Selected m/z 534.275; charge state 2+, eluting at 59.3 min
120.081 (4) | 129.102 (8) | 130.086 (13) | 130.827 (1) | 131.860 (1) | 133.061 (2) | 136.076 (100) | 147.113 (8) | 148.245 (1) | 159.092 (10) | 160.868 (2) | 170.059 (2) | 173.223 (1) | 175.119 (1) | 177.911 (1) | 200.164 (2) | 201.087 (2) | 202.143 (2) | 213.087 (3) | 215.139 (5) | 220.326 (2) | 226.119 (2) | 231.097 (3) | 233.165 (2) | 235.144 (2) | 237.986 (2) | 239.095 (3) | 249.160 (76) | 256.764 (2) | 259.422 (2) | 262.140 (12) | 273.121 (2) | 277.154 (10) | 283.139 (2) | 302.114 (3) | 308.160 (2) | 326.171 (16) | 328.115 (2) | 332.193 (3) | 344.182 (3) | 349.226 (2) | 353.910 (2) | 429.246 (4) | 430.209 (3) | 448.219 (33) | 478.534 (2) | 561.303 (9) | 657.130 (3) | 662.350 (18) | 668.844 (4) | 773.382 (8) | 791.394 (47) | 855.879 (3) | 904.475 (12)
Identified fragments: y1-H2O (129.102); y1-NH3 (130.086); immonium Y (136.076); y1 (147.113); immonium W (159.092); ET-H2O internal (213.087); TI internal (215.139); ET internal (231.097); a2 (249.160); y2 (262.140); b2 (277.154); WD internal (302.114); LET-H2O internal (326.171); LET internal (344.182); y3-H2O (430.209); y3 (448.219); y4 (561.303); y5 (662.350); y6-H2O (773.382); y6 (791.394); y7 (904.475)
Match: YLETIWDK
ID confidence: 99%
Share of listed intensity explained: 85% | Bond coverage: 7 of 7 | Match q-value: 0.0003 | Protein: Superoxide dismutase (THSYN_22720, A0A2K8UD25) | Location: 174-181 | Order not shown by the fragments: none

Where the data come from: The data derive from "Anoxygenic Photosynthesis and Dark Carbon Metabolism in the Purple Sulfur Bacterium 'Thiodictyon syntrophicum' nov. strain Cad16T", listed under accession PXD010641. The sample under study is from Candidatus Thiodictyon syntrophicum str. Cad16. Recorded for this sample: strain: Cad16T; genome: GCA_002813775.1; material: cells from in situ dialysis bag culture; medium: autotrophic Pfennig's medium II; setting: Lake Cadagno chemocline, in situ. Peptides were produced with trypsin as the protease. Peptides were fragmented with HCD and the spectra were recorded on Q Exactive.